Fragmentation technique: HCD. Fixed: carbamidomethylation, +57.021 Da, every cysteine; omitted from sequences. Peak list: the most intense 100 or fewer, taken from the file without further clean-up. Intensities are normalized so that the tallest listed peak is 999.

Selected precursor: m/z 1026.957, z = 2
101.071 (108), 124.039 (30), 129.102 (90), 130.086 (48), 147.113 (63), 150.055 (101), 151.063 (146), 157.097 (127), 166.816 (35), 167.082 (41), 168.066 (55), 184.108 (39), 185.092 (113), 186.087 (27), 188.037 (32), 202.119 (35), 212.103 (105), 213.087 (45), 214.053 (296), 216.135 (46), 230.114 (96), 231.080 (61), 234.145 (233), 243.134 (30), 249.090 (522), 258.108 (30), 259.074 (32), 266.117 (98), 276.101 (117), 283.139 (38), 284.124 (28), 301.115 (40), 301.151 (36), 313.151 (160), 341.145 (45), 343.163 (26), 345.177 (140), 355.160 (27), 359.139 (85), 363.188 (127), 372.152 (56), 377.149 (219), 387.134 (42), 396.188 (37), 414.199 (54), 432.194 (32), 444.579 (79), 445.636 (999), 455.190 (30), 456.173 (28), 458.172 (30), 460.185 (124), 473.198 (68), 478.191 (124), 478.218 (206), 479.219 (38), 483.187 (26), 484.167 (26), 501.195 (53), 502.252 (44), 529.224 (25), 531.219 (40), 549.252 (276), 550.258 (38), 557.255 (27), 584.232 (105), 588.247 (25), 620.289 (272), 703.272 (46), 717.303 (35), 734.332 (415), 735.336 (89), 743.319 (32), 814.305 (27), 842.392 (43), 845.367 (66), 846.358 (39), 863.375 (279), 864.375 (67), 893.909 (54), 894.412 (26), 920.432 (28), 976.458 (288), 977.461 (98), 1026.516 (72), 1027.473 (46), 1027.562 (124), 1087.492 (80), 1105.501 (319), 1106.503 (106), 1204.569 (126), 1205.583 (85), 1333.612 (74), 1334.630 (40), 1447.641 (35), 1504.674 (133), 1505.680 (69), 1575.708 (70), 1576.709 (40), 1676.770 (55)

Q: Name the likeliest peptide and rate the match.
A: TM(+15.99)QTAGNEVELENAADESK
Probability: 0.99

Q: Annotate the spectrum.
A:
- y1, 147.113
- y2, 234.145
- y3, 363.188
- y4, 478.218
- y5, 549.252
- y6, 620.289
- y7, 734.332
- y8, 863.375
- y9, 976.458
- y10, 1105.501
- y11, 1204.569
- y12, 1333.612
- y16, 1676.770
- b2, 249.090
- b3, 377.149
- b15, 1575.708
- y1-H2O, 129.102
- y1-NH3, 130.086
- y2-H2O, 216.135
- y3-H2O, 345.177
- y7-NH3, 717.303
- y8-H2O, 845.367
- y10-H2O, 1087.492
- y17-H2O++, 893.909
- b2-CH4SO, 185.092
- b2-H2O, 231.080
- b3-CH4SO, 313.151
- b3-H2O, 359.139
- b4-CH4SO, 414.199
- b4-H2O, 460.185
- b5-H2O, 531.219
- b6-H2O, 588.247
- b7-NH3, 703.272
- internal NA, 186.087
- internal QT-CO, 202.119
- internal QT-H2O, 212.103
- internal QT, 230.114
- internal EL, 243.134
- internal AAD, 258.108
- internal M(+15.99)Q, 276.101
- internal QTA-H2O, 283.139
- internal GNE, 301.115
- internal QTA, 301.151
- internal NEV, 343.163
- internal AGNE, 372.152
- immonium Q, 101.071
- y4 isotope, 479.219
- y5 isotope, 550.258
- y7 isotope, 735.336
- y8 isotope, 864.375
- y17-H2O++ isotope, 894.412
- y9 isotope, 977.461
- y10 isotope, 1106.503
- y11 isotope, 1205.583
- b15 isotope, 1576.709

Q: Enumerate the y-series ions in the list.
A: y1, y2, y3, y4, y5, y6, y7, y8, y9, y10, y11, y12 and y16.